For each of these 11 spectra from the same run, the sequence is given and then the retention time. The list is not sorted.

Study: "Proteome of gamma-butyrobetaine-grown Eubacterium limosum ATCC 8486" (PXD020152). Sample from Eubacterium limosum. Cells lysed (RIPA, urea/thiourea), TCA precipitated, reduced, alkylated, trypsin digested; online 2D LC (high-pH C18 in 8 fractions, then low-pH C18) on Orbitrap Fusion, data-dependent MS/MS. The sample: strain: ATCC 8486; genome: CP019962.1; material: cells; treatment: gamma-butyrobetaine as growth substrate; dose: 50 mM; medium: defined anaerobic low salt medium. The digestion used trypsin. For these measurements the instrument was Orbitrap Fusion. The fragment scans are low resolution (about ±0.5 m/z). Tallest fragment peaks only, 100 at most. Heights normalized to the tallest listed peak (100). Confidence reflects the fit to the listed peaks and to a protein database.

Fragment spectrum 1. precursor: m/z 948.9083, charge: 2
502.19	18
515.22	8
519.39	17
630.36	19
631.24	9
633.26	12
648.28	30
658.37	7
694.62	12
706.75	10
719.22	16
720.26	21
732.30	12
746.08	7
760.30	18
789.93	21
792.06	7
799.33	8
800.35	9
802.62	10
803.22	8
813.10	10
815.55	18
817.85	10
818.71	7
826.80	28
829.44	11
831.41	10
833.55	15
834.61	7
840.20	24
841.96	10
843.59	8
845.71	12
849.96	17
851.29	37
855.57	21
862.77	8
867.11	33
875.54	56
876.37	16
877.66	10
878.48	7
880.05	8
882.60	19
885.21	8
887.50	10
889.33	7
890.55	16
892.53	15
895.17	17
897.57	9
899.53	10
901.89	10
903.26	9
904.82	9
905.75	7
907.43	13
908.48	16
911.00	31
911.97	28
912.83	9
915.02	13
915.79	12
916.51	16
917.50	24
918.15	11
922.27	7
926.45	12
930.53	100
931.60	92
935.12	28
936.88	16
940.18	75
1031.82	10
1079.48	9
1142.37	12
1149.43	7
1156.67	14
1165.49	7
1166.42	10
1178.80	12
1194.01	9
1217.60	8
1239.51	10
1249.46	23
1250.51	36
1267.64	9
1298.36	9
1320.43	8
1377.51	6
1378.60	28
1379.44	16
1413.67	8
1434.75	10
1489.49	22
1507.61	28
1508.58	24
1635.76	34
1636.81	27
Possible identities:
- AVMAEETSETEAEEKNE, probability 99%
Ion assignments: b5 = 502.19, y5 = 648.28, y6 = 719.22, b7 = 732.30, b16 2+ = 875.54, p-H2O 2+ = 940.18, y10 = 1165.49, b12 or y11-NH3 = 1249.46, y12-H2O = 1377.51, b13 = 1378.60, b13 isotope = 1379.44, b14 = 1507.61, b14 isotope = 1508.58, b15 = 1635.76, b15 isotope = 1636.81
Recorded at 23.3 min

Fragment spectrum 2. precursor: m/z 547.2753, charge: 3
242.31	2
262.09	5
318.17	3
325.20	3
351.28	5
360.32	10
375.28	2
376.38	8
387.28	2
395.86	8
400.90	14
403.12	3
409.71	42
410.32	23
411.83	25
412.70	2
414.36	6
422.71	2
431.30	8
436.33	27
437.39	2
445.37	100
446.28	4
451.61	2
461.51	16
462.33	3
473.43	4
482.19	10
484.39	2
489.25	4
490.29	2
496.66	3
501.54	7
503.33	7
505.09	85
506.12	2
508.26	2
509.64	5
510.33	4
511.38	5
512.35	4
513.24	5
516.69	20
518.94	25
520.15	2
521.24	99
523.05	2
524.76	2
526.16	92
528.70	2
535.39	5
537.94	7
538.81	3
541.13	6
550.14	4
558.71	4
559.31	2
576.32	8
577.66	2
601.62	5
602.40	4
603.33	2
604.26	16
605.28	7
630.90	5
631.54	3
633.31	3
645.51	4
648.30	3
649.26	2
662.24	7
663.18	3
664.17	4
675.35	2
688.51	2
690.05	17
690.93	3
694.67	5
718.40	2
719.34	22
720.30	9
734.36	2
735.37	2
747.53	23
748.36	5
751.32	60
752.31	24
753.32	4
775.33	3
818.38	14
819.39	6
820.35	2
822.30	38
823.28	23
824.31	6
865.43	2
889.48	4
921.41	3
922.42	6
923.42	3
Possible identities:
- RFGTGEAVAFDNIDK, probability 99%
Ion assignments: y2 = 262.09, b7 2+ = 360.32, y6 2+ = 376.38, b8-H2O 2+ = 400.90, b8 2+ = 409.71, y7 2+ = 411.83, b9-H2O 2+ = 436.33, b9 2+ = 445.37, y8 2+ = 461.51, y4 = 489.25, b10 2+ = 518.94, y5 = 604.26, y5 isotope = 605.28, b12 2+ = 633.31, b6 = 648.30, b6 isotope = 649.26, b13 2+ = 690.05, b7 = 719.34, b7 isotope = 720.30, b14 2+ = 747.53, y6 = 751.32, y6 isotope = 752.31, b8 = 818.38, b8 isotope = 819.39, y7 = 822.30, y7 isotope = 823.28, b9 = 889.48, y8 = 921.41
Recorded at 27.7 min

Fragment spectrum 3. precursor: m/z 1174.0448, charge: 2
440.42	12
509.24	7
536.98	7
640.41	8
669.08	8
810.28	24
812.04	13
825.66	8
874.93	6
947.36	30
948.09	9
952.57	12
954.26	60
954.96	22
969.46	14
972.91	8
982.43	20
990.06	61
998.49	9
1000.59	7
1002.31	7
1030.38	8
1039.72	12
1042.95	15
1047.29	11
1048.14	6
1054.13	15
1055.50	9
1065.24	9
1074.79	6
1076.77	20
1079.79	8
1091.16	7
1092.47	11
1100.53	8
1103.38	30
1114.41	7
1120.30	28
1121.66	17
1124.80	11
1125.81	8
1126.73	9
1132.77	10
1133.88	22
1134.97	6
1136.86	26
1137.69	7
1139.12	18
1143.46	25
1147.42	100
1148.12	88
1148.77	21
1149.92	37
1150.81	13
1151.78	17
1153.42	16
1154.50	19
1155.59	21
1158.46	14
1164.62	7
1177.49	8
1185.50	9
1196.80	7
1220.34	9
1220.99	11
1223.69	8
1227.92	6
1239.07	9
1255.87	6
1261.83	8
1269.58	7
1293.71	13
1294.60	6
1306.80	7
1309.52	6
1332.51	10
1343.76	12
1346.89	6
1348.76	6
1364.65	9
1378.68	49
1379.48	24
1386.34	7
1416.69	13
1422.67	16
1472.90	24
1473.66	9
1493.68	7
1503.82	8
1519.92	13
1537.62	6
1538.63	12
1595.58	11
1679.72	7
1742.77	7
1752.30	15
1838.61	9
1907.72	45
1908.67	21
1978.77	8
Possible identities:
- GLVVAPTNGC(cam)PNLEDWDGNYR, probability 99%
Ion assignments: b5 = 440.42, y6 = 810.28, y16 2+ = 954.26, b10 = 969.46, y17 2+ = 990.06, y18-H2O 2+ = 1030.38, y18 2+ = 1039.72, y8 = 1054.13, b13 = 1293.71, b13 isotope = 1294.60, y11 = 1378.68, y11 isotope = 1379.48, b14 = 1422.67, b15 = 1537.62, y12 = 1538.63, y13 = 1595.58, b17 = 1838.61, y16 = 1907.72, y16 isotope = 1908.67, y17 = 1978.77
Recorded at 32.9 min

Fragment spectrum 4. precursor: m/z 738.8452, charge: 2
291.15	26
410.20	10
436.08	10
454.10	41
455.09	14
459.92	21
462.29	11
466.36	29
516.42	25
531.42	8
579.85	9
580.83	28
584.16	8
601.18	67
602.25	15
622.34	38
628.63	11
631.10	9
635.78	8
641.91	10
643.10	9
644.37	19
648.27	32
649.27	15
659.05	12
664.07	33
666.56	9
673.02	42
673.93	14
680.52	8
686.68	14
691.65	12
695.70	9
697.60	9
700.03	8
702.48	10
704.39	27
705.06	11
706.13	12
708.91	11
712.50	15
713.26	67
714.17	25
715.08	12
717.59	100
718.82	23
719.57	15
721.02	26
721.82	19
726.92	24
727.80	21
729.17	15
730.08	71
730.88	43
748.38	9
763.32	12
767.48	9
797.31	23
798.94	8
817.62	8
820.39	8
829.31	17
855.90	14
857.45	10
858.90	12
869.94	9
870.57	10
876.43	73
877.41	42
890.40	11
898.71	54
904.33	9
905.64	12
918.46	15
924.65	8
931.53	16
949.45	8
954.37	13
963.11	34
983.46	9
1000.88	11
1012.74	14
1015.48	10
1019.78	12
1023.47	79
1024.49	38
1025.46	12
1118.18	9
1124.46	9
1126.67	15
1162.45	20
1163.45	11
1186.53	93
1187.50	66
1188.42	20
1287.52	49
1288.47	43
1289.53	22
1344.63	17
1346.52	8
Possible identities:
- KWFGEDIFYTGN, probability 99%
Ion assignments: y3 = 291.15, y4 = 454.10, y4 isotope = 455.09, b3 = 462.29, y5-NH3 = 584.16, y5 = 601.18, y5 isotope = 602.25, b5 = 648.27, b5 isotope = 649.27, b11 2+ = 673.02, p-H2O 2+ = 730.08, b6 = 763.32, y7 = 829.31, b7 = 876.43, b7 isotope = 877.41, y9 = 1015.48, b8 = 1023.47, b8 isotope = 1024.49, y10 = 1162.45, y10 isotope = 1163.45, b9 = 1186.53, b9 isotope = 1187.50, b10 = 1287.52, b10 isotope = 1288.47, b11 = 1344.63
Recorded at 35.7 min

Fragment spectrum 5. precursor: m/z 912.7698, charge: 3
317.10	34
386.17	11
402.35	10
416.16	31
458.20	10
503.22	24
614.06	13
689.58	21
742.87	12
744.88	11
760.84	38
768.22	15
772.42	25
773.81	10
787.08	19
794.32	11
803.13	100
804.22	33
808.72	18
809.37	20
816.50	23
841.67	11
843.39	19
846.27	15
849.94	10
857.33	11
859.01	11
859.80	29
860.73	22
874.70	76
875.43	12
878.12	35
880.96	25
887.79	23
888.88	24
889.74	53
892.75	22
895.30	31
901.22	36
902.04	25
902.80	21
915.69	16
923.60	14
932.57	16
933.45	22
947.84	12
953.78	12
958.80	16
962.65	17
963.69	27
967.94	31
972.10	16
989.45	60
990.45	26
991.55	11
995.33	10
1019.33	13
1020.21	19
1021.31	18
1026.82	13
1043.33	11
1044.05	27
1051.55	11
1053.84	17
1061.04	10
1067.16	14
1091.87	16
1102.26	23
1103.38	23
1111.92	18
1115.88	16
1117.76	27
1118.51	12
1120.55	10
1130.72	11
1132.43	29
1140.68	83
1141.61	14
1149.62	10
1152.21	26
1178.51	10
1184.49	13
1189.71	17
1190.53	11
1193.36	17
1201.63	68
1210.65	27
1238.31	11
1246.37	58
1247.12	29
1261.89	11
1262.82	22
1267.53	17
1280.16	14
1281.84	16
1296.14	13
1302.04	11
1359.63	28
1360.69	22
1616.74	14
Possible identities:
- TLNDEGFEILNIEQMGEWNSVAAR, probability 99%
Ion assignments: y3 = 317.10, y7 2+ = 402.35, y4 = 416.16, y5 = 503.22, b13 2+ = 744.88, y14 2+ or y7 = 803.13, b14 2+ = 808.72, y15 2+ = 859.80, b15 2+ = 874.70, b17 2+ = 967.94, y9 = 989.45, y9 isotope = 990.45, b9 = 1019.33, b18-H2O 2+ = 1051.55, y18 2+ = 1053.84, y10-NH3 = 1103.38, y10 = 1120.55, b10 = 1132.43, b21-H2O 2+ = 1201.63, b21 2+ = 1210.65, b22 2+ or b11 = 1246.37, b12 = 1359.63, b12 isotope = 1360.69, b14 = 1616.74
Recorded at 39.5 min

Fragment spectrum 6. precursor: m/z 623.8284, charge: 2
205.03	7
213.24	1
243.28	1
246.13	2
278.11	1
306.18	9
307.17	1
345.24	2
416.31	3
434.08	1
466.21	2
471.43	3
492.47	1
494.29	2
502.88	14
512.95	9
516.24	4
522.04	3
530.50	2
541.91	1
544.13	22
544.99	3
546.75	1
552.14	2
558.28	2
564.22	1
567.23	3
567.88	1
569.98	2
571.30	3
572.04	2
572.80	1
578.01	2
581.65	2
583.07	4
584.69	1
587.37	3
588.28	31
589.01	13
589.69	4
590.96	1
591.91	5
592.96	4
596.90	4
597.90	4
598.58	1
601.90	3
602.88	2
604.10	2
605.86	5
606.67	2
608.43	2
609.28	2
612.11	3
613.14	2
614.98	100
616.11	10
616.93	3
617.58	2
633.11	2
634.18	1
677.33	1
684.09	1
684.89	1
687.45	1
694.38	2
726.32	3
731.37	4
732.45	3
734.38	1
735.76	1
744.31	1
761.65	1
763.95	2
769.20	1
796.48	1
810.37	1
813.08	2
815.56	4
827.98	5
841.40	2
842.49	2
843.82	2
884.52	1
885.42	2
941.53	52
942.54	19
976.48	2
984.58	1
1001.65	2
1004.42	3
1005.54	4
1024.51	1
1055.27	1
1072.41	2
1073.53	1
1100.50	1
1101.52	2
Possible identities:
- M(ox)GTPIDLSAVAR, probability 99%
Ion assignments: b2 = 205.03, y2 = 246.13, b3 = 306.18, y3 = 345.24, y4 = 416.31, y10-H2O 2+ = 512.95, b5 = 516.24, p-H2O 2+ = 614.98, b7-H2O = 726.32, y7 = 731.37, y9 = 941.53, y9 isotope = 942.54, b11 = 1072.41, b11 isotope = 1073.53
Recorded at 28.5 min

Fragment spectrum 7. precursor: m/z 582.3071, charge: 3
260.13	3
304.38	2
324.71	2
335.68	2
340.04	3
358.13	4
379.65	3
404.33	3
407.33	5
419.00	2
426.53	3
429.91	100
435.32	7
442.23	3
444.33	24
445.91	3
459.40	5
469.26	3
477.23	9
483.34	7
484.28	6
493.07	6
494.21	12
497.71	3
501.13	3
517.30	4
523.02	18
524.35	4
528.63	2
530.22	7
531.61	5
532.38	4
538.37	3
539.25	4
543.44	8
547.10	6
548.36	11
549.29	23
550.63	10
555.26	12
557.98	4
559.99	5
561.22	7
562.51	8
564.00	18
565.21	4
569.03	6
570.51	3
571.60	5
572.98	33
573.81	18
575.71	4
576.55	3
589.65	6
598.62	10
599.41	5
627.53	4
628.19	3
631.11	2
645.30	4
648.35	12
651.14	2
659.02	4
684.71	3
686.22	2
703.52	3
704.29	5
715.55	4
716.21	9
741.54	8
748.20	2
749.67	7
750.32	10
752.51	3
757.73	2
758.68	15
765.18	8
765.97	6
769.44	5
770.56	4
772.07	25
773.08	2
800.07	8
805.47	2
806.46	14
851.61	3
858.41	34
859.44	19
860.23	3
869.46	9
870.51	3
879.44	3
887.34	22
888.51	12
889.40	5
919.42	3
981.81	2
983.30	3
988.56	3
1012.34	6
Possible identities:
- SDILTDIEPLVC(cam)EIK, probability 99%
Ion assignments: y2 = 260.13, y7 2+ = 429.91, b8 2+ = 444.33, y8 2+ = 494.21, b5 = 530.22, y4 = 549.29, y9 2+ = 550.63, b6 = 645.30, y5 = 648.35, y13 2+ = 772.07, b14 2+ = 800.07, y7 = 858.41, y7 isotope = 859.44, b8-H2O = 869.46, b8-H2O isotope = 870.51, b8 = 887.34, b8 isotope = 888.51
Recorded at 38.9 min

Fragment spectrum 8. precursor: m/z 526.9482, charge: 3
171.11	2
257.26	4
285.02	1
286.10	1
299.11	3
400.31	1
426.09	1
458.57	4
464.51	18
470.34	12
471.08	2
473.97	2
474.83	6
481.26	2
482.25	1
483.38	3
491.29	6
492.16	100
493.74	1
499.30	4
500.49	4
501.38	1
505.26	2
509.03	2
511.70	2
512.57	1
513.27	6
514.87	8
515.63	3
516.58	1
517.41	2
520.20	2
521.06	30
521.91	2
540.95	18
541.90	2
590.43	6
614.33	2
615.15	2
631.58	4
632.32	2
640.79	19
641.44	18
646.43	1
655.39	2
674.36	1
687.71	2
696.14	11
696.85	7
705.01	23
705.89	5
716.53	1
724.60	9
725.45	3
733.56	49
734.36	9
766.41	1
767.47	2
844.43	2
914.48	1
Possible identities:
- IGQTVVHDDTPQIR, probability 99%
Ion assignments: y4 2+ = 257.26, b3 = 299.11, y12 3+ = 470.34, y8 2+ = 491.29, b5 = 499.30, y4 = 513.27, p-H2O 3+ = 521.06, y9 2+ = 540.95, y10 2+ = 590.43, y5 = 614.33, y11 2+ = 640.79, y12-H2O 2+ or y12-NH3 2+ = 696.14, y12 2+ = 705.01, y13-H2O 2+ = 724.60, y13 2+ = 733.56
Recorded at 23.7 min

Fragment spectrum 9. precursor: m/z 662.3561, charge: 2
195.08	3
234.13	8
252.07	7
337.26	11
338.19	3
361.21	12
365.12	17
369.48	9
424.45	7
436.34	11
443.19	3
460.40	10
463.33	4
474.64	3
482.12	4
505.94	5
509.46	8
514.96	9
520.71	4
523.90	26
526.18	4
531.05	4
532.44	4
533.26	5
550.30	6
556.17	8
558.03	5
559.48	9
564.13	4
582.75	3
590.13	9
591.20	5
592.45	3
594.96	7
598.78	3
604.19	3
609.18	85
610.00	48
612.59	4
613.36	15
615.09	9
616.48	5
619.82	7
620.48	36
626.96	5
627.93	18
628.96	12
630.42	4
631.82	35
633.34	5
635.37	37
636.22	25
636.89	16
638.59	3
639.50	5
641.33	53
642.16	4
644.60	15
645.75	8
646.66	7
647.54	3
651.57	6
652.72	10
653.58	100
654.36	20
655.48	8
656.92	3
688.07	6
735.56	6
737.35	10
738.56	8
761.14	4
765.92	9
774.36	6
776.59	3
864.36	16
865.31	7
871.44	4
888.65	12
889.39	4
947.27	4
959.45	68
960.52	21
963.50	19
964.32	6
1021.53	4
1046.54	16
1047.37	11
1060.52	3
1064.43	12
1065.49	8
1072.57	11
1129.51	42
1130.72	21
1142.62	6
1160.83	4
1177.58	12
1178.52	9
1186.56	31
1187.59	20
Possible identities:
- HGGIANNAEVTIK, probability 99%
Ion assignments: b2 = 195.08, b3-H2O = 234.13, b3 = 252.07, y3 = 361.21, b4 = 365.12, y4-NH3 = 443.19, y4 = 460.40, b6-NH3 = 533.26, b6 = 550.30, p-H2O 2+ = 653.58, y7 = 774.36, b9 = 864.36, b9 isotope = 865.31, y8-NH3 = 871.44, y9 = 959.45, y9 isotope = 960.52, b10 = 963.50, b10 isotope = 964.32, b11-H2O = 1046.54, b11-H2O isotope = 1047.37, b11 = 1064.43, b11 isotope = 1065.49, y10 = 1072.57, y11 = 1129.51, b12 = 1177.58, b12 isotope = 1178.52, y12 = 1186.56, y12 isotope = 1187.59
Recorded at 22.6 min

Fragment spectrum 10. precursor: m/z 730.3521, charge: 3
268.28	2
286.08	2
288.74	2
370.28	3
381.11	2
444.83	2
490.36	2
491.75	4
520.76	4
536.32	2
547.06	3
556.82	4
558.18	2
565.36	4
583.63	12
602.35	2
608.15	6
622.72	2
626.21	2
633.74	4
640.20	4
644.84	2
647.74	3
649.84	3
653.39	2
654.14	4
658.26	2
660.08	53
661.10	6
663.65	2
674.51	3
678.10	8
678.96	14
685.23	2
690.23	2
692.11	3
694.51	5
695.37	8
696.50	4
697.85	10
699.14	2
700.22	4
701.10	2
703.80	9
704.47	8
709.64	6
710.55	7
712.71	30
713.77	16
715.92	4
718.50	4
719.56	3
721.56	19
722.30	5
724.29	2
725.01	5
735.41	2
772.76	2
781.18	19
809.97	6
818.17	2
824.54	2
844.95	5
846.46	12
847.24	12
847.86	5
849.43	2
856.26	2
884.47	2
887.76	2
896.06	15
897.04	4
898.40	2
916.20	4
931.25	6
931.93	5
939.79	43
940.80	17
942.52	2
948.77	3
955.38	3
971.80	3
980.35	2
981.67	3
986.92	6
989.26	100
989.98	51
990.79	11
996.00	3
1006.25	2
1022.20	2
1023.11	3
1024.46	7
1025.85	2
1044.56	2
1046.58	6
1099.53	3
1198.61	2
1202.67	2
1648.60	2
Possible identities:
- VIVSVMHEEGKMDC(cam)NEIAK, probability 99%
Ion assignments: y10 2+ = 583.63, y11 2+ = 647.74, y17 3+ = 660.08, y12-NH3 2+ or y12-H2O 2+ = 703.80, y12 2+ = 712.71, y13 2+ = 781.18, y14 2+ = 846.46, y7 = 849.43, y15 2+ = 896.06, y16 2+ = 939.79, y17 2+ = 989.26, b18 2+ = 1022.20, b9 = 1024.46
Recorded at 25.5 min

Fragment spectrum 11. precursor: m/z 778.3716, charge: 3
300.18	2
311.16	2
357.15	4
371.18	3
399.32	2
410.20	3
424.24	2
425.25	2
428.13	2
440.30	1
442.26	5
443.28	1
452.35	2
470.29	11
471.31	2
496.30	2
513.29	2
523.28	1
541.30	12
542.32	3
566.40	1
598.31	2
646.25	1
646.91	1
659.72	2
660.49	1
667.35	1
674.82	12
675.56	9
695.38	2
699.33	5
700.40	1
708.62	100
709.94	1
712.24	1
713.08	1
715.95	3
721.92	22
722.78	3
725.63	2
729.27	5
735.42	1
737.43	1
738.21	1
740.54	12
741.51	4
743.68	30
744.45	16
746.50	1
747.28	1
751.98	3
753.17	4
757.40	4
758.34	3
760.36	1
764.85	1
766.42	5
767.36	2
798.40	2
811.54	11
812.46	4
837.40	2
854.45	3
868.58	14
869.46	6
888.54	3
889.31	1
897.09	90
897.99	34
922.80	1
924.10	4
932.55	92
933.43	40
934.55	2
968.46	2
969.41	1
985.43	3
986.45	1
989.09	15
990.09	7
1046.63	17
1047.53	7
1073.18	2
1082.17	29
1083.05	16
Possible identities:
- AVADIAGNAAMGC(cam)YGLVGMAHQR, probability 99%
Ion assignments: b4 = 357.15, b5 = 470.29, b5 isotope = 471.31, b6 = 541.30, b6 isotope = 542.32, b7 = 598.31, y12 2+ = 674.82, b8-NH3 = 695.38, y6 = 699.33, y6 isotope = 700.40, y21 3+ = 721.92, y13 2+ = 740.54, b9-NH3 = 766.42, b9-NH3 isotope = 767.36, y15 2+ = 811.54, b10 = 854.45, y16 2+ = 868.58, y17 2+ = 897.09, y18 2+ = 932.55, b11 = 985.43, b11 isotope = 986.45, y19 2+ = 989.09, y20 2+ = 1046.63, y21 2+ = 1082.17
Recorded at 30.9 min